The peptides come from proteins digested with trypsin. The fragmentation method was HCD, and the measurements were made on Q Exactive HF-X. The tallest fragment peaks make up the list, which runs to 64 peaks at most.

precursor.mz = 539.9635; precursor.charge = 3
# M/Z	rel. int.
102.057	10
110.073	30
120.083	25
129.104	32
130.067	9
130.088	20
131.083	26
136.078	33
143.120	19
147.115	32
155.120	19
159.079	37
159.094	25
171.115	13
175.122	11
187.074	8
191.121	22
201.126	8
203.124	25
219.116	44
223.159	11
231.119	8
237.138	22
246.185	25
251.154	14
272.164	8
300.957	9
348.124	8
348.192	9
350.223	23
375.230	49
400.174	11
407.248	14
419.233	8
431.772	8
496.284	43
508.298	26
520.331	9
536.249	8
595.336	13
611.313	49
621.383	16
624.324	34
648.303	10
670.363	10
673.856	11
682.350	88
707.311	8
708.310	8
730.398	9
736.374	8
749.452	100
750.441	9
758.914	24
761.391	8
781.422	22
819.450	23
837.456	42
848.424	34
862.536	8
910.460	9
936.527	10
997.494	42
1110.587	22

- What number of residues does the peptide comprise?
  It has 15 residues.

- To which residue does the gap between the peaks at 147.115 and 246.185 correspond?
  They sit 99.070 apart, and that matches valine (V) (residue mass 99.068).

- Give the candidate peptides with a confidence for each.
  TGLVHISEVADSYVK [almost certain]

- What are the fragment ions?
  682.350 [y6], 611.313 [y5], 496.284 [y4], 997.494 [y9], 837.456 [b8], 159.079 [b2], 624.324 [y11^2], 136.078 [imm Y], 147.115 [y1], 129.104 [y1-H2O], 110.073 [imm H], 131.083 [a2], 508.298 [b5], 246.185 [y2], 758.914 [y14^2], 819.450 [b8-H2O], 350.223 [internal-LVH], 781.422 [y7], 1110.587 [y10], 237.138 [internal-VH], 130.088 [y1-NH3], 143.120 [internal-GL-CO], 621.383 [b6], 251.154 [internal-HI], 407.248 [internal-GLVH], 171.115 [internal-GL], 223.159 [internal-HI-CO], 673.856 [y12^2], 102.057 [imm E], 936.527 [b9], 910.460 [y8], 730.398 [y13^2], 201.126 [internal-IS], 419.233 [b8^2], 272.164 [b3], 187.074 [internal-AD]